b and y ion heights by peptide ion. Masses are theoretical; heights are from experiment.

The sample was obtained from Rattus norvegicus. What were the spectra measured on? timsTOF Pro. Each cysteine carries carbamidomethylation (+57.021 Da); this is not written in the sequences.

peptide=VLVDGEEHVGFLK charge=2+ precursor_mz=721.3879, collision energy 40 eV
829.46, 100 y7
213.16, 60 b2
700.41, 54 y6
464.29, 53 y4
1015.52, 49 y9
1130.55, 36 y10
1342.70, 36 y12
879.42, 33 b8
958.50, 29 y8
563.36, 28 y5
1229.62, 24 y11
427.26, 15 b4
1182.58, 9 b11

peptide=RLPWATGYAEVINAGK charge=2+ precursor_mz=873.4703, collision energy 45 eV
389.21, 100 y4
782.43, 89 b7
601.37, 75 y6
553.32, 67 b4
945.49, 51 b8
1145.57, 48 b10
624.36, 46 b5
1357.73, 46 b12
502.30, 35 y5
1244.64, 22 b11
1122.58, 18 y11
1542.81, 17 b14

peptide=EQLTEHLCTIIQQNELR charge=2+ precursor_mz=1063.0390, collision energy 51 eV
851.43, 100 b7
787.41, 66 y6
1225.59, 59 b10
1274.65, 35 y10
1013.57, 22 y8
738.34, 10 b6
1114.62, 9 y9

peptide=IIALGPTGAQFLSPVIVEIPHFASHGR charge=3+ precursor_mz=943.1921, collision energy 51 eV
779.93, 100 y14^2
879.99, 67 y16^2
723.44, 60 b8
1249.64, 59 y11
1180.63, 53 y22^2
681.87, 51 y12^2
794.48, 46 b9
908.45, 43 y8
674.34, 40 y6
456.23, 40 y4
298.21, 38 b3
411.30, 37 b4
1209.14, 37 y23^2
953.52, 34 y17^2
666.42, 32 b7
1021.53, 32 y9
527.27, 30 y5
468.32, 30 b5
575.79, 30 y10^2
454.73, 28 y8^2
1017.55, 27 y18^2
1461.80, 26 y13
811.40, 26 y7
625.33, 25 y11^2
1081.58, 24 y20^2
227.18, 23 b2
1069.60, 17 b11
1150.58, 16 y10
1362.73, 16 y12
1269.72, 10 b13

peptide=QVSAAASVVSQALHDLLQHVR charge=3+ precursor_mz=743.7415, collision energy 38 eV
1001.55, 100 y19^2
851.47, 61 y15^2
708.89, 58 y12^2
386.20, 46 b4
922.51, 41 y17^2
1017.56, 39 y8
886.99, 38 y16^2
958.03, 38 y18^2
528.28, 38 b6
665.37, 37 y11^2
758.42, 37 y13^2
601.34, 33 y10^2
457.24, 31 b5
411.25, 30 y3
315.17, 28 b3
565.83, 27 y9^2
509.28, 26 y8^2
807.96, 25 y14^2
765.47, 24 y6
880.50, 24 y7
1416.77, 19 y12
539.30, 18 y4
652.39, 13 y5
1099.57, 10 b12
1130.64, 9 y9
1201.68, 9 y10
714.38, 8 b8
615.31, 8 b7

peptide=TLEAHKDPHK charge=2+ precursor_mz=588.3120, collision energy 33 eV
761.41, 100 y6
381.22, 83 y3
832.44, 76 y7
795.40, 74 b7
624.35, 69 y5
961.48, 65 y8
496.25, 62 y4
552.28, 55 b5
680.37, 40 b6
1029.51, 23 b9

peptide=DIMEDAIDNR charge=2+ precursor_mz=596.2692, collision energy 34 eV
703.34, 100 y6
832.38, 78 y7
963.42, 61 y8
229.12, 60 b2
588.31, 40 y5
404.19, 37 y3
360.16, 31 b3
675.27, 30 b6
517.27, 15 y4
289.16, 14 y2

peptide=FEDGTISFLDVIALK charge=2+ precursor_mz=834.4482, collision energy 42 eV
277.12, 100 b2
543.39, 85 y5
444.32, 72 y4
392.15, 64 b3
918.57, 61 y8
1005.60, 55 y9
1219.73, 47 y11
1276.75, 45 y12
663.30, 43 b6
550.21, 42 b5
658.41, 41 y6
1224.58, 31 b11
771.50, 21 y7
1118.68, 8 y10